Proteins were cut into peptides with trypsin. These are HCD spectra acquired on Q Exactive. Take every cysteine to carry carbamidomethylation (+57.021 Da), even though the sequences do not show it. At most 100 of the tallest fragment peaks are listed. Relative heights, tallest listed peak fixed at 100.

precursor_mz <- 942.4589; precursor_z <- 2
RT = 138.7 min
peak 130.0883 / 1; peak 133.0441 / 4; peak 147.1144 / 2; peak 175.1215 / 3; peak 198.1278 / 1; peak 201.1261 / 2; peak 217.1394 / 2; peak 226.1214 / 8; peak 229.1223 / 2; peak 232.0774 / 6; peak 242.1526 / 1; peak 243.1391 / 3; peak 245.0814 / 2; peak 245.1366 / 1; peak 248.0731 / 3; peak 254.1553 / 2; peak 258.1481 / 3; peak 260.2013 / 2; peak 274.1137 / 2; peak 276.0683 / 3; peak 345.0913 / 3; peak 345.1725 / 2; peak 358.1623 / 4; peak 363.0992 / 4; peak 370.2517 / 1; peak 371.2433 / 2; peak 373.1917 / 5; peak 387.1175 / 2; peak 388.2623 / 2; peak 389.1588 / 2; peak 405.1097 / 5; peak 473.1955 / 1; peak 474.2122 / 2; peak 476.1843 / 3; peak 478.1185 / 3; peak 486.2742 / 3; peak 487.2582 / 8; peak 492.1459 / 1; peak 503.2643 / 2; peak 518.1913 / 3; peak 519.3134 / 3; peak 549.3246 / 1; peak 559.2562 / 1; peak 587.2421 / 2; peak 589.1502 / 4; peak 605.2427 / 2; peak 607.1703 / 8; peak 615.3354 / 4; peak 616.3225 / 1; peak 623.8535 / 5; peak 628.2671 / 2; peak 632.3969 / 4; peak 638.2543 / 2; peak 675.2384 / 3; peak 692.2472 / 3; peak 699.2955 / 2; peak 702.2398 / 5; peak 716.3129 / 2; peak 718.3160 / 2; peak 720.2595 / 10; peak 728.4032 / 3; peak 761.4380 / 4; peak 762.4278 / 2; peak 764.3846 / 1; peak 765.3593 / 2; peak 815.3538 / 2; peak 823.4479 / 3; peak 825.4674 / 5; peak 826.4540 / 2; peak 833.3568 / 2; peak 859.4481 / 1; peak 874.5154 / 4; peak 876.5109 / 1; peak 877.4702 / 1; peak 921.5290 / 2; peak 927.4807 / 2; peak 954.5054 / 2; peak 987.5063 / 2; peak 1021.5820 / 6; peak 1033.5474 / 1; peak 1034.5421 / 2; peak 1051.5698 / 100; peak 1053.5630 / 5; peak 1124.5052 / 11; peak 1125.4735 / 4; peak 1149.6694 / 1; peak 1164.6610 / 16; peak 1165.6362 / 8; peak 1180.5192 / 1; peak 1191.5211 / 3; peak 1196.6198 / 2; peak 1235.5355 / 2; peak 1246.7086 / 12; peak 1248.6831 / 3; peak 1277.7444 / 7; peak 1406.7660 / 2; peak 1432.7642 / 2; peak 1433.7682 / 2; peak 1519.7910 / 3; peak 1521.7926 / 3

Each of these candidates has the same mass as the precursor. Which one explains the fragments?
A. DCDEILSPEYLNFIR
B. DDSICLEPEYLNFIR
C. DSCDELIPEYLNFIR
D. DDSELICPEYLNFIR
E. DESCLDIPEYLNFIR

C: DSCDELIPEYLNFIR. Counting the matched b and y ions gives 6 for A, 5 for B, 13 for C, 5 for D and 9 for E.

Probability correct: 99%
Annotation:
ion	m/z
C(cam) immonium	133.0441
y1	175.1215
int(SC)	248.0731
int(CD)	276.0683
b3-H2O	345.0913
int(DEL)	358.1623
b3	363.0992
int(CDE)	405.1097
b4	478.1185
int(SCDE)	492.1459
int(CDEL)	518.1913
y4	549.3246
b5-H2O	589.1502
b5	607.1703
b6-H2O	702.2398
b6	720.2595
y6	825.4674
b7	833.3568
y7	954.5054
y8-H2O	1033.5474
y8-NH3	1034.5421
y8	1051.5698
y9	1164.6610
y10	1277.7444
y11	1406.7660
y12	1521.7926